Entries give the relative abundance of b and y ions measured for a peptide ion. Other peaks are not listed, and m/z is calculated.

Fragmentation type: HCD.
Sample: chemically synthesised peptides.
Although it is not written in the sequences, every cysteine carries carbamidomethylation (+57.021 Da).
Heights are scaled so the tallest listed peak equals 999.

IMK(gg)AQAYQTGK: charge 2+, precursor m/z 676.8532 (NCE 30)
147.113 40 y1
204.134 140 y2
245.132 100 b2
305.182 240 y3
433.241 130 y4
487.270 400 b3
554.791 599 y9^2+
558.307 80 b4
596.304 220 y5
620.311 519 y10^2+
667.341 330 y6
686.365 50 b5
757.403 60 b6
795.400 370 y7
866.437 999 y8
920.466 40 b7
1048.524 30 b8
1108.575 450 y9
1149.572 20 b9
1239.615 70 y10

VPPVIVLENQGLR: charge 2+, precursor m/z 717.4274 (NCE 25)
175.119 10 y1
197.128 230 b2
294.181 40 b3
345.224 10 y3
393.250 50 b4
506.334 90 b5
587.326 40 y5
605.402 50 b6
619.367 90 y11^2+
667.893 999 y12^2+
716.369 70 y6
718.486 30 b7
829.453 90 y7
847.529 10 b8
928.521 110 y8
1041.605 70 y9
1140.674 20 y10
1237.726 350 y11

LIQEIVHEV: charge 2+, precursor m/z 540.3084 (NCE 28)
118.086 20 y1
227.175 440 b2
247.129 20 y2
298.674 60 y5^2+
355.234 120 b3
384.188 569 y3
417.248 10 b7^2+
427.224 190 y7^2+
481.769 10 b8^2+
483.256 320 y4
483.766 100 y8^2+
484.277 160 b4
596.340 240 y5
597.361 80 b5
696.429 10 b6
725.383 480 y6
833.488 10 b7
853.441 999 y7
966.525 130 y8

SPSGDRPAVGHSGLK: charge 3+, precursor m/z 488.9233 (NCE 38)
147.113 250 y1
185.092 260 b2
260.197 80 y2
272.124 20 b3
317.218 150 y3
404.250 280 y4
433.248 20 y9^2+
531.260 60 b11^2+
541.309 40 y5
568.812 30 y11^2+
597.323 250 y12^2+
598.331 160 y6
640.839 999 y13^2+
689.365 50 y14^2+
697.399 40 y7
768.436 20 y8
865.489 150 y9
924.453 50 b10

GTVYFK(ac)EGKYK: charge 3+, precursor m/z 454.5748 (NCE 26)
147.113 60 y1
159.076 140 b2
248.150 10 y4^2+
258.145 20 b3
310.176 60 y2
397.724 80 y6^2+
438.271 10 y3
471.258 500 y7^2+
495.293 110 y4
552.790 999 y8^2+
602.324 539 y9^2+
608.306 10 b10^2+
624.335 190 y5
794.441 220 y6
941.509 180 y7
1104.572 20 y8